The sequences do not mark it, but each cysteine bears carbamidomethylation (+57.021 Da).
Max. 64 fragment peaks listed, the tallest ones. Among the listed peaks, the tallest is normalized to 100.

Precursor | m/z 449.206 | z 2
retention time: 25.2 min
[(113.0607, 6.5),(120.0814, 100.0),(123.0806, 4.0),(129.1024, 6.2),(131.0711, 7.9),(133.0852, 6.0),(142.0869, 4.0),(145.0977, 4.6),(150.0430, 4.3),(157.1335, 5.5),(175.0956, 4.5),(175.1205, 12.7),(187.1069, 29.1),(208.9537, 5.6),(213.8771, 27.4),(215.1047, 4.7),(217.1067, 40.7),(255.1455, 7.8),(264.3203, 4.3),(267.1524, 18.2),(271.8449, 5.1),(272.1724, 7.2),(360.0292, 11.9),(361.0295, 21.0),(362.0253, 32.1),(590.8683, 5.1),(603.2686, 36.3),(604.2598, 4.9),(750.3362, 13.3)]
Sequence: FFGCNPR (confident)
PTMs: only the fixed ones | Formula: C40H56N12O10S | Calculated monoisotopic mass: 896.3963 Da | Share of listed intensity explained: 44% | Cleavages seen: 4 of 6 | Species: Mycobacterium tuberculosis | Measured neutral mass: 896.397 Da
Annotation: 120.0814 Imm-F; 175.1205 y1; 255.1455 y2-NH3; 267.1524 a2; 272.1724 y2; 603.2686 y5; 750.3362 y6

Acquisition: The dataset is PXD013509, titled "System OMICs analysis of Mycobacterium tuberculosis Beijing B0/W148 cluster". Sample species: Mycobacterium tuberculosis. Sample details: material: cells; medium: Middlebrook 7H9 with OADC; extract: whole-cell lysate, in-gel trypsin digest. Digestion was done with trypsin. The instrument was Q Exactive.